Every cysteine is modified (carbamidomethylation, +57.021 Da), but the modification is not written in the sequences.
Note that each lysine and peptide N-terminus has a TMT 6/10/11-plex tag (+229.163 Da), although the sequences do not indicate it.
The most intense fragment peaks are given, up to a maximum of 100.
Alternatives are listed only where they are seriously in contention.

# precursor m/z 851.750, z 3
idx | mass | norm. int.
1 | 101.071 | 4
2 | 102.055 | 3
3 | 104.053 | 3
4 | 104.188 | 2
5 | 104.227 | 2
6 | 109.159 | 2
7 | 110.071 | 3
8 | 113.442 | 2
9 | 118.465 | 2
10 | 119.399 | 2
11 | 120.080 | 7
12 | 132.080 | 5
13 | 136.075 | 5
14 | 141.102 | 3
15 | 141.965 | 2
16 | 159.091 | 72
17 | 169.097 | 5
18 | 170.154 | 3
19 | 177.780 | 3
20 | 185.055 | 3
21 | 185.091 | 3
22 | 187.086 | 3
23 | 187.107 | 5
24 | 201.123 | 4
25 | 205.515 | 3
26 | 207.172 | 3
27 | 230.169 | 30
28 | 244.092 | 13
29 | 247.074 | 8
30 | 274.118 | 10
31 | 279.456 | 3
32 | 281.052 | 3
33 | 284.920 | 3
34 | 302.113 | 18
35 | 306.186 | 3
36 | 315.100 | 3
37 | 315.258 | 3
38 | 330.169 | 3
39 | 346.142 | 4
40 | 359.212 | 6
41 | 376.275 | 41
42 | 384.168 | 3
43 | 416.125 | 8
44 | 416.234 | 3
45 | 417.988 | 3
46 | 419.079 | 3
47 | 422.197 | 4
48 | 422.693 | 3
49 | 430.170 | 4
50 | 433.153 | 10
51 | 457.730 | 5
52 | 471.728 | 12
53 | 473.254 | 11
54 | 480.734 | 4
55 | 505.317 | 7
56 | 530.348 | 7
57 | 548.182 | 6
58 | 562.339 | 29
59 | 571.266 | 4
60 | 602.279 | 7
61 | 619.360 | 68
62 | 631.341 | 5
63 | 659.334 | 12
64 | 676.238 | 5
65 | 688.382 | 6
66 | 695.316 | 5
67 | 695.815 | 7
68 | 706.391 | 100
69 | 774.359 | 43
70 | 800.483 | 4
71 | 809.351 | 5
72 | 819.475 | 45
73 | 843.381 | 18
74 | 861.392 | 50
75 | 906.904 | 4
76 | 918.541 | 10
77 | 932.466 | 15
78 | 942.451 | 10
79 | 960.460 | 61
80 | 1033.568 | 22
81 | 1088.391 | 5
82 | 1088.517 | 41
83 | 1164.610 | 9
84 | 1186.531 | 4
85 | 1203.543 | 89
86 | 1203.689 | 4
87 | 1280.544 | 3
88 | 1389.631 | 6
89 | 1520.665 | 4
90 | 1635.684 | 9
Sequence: EGGWDSVQDWMDVLSGGEK [99%]
Elemental formula: C106[13C]8H171N25[15N]2O37S; Theoretical neutral mass: 2552.2259 Da; Share of listed intensity explained: 83%; Bonds covered: 18 of 18; Protein match: ATP binding cassette subfamily D member 3 (ABCD3, A0ABI7Y4W8); Position in protein: 573-591; Protein's organism: Felis catus; Precursor neutral mass: 2552.228 Da; Residues the ladder does not order: none
Identified fragments:
- 101.07: immonium Q
- 102.06: immonium E
- 104.05: immonium M
- 159.09: immonium W
- 169.10: int(SV-H2O)
- 187.11: int(SV)
- 201.12: int(LS)
- 230.17: intact tag
- 244.09: int(QD)
- 247.07: int(MD)
- 274.12: int(WD-CO)
- 302.11: int(WD)
- 346.14: int(MDV)
- 359.21: b1
- 376.28: y1
- 416.23: b2
- 430.17: int(QDW)
- 433.15: int(DWM)
- 473.25: b3
- 505.32: y2
- 548.18: int(DWMD)
- 562.34: y3
- 619.36: y4
- 631.34: a4
- 659.33: b4
- 688.38: y5-H2O
- 706.39: y5
- 774.36: b5
- 819.48: y6
- 843.38: b6-H2O
- 861.39: b6
- 918.54: y7
- 932.47: a7
- 942.45: b7-H2O
- 960.46: b7
- 1033.57: y8
- 1088.52: b8
- 1164.61: y9
- 1203.54: b9
- 1389.63: b10
- 1520.67: b11
- 1635.68: b12

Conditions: The sample comes from Felis catus. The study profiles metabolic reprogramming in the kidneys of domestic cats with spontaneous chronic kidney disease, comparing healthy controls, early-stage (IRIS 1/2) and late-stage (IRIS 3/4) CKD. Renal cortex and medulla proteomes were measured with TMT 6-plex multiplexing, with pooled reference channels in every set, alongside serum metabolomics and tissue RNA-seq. The protease used was trypsin. For these measurements the instrument was Orbitrap Fusion Lumos.